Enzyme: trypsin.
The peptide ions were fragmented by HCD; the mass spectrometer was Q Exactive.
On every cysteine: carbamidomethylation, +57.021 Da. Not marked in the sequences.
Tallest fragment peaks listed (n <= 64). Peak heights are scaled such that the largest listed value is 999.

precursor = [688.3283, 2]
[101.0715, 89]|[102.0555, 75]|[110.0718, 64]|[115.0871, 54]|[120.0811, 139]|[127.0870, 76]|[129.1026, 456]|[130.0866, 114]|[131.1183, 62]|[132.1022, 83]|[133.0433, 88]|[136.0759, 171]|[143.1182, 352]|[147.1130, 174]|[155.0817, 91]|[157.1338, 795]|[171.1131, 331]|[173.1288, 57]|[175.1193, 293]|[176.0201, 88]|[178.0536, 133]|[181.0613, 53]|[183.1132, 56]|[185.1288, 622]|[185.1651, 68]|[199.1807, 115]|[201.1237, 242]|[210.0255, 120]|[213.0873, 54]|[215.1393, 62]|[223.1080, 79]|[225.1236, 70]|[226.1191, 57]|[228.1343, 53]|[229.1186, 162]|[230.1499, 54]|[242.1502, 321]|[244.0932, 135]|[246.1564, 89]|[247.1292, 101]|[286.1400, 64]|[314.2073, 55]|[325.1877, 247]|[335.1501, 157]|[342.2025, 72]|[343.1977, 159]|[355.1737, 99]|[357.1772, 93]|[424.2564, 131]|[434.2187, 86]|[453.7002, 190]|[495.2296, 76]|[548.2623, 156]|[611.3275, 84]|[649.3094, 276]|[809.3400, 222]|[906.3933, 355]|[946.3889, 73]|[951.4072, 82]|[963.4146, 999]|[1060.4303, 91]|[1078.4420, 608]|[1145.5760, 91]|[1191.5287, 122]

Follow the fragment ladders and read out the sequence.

Precursor neutral mass is 1374.642 Da (m/z 688.3283, charge state 2+).

y series (read from the C-terminus; start 19.018, water plus a proton):
y1 175.1193: +156.1015 = R
y2 335.1501: +160.0308 = C(+57.02)
y3 434.2187: +99.0686 = V
y4 548.2623: +114.0436 = N
y5 649.3094: +101.0471 = T
y6 809.3400: +160.0306 = C(+57.02)
y7 906.3933: +97.0533 = P
y8 963.4146: +57.0213 = G
y9 1078.4420: +115.0274 = D
y10 1191.5287: +113.0867 = L/I
Whole peptide (MH+) minus the last y ion: 184.12 = a gap that fits A + L/I (order open)

Combined: <gap 184.12>LDGPCTNVCR. These steps give only the mass of each gap. L = Leu or Ile.

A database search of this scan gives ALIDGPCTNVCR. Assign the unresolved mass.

AL weighs 184.121, for the gap of 184.12.
Its calculated mass is 1374.638 Da, and the precursor gives 1374.642.

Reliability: confident, 99%
Peak identities: 127.0870 is int GP-CO | 133.0433 is imm(C(cam)) | 155.0817 is int GP | 157.1338 is a2 | 175.1193 is y1 | 185.1288 is b2 | 201.1237 is int ID-CO | 229.1186 is int ID | 286.1400 is int IDG | 335.1501 is y2 | 342.2025 is int LID | 434.2187 is y3 | 453.7002 is y7++ | 548.2623 is y4 | 649.3094 is y5 | 809.3400 is y6 | 906.3933 is y7 | 946.3889 is y8-NH3 | 963.4146 is y8 | 1060.4303 is y9-H2O | 1078.4420 is y9 | 1191.5287 is y10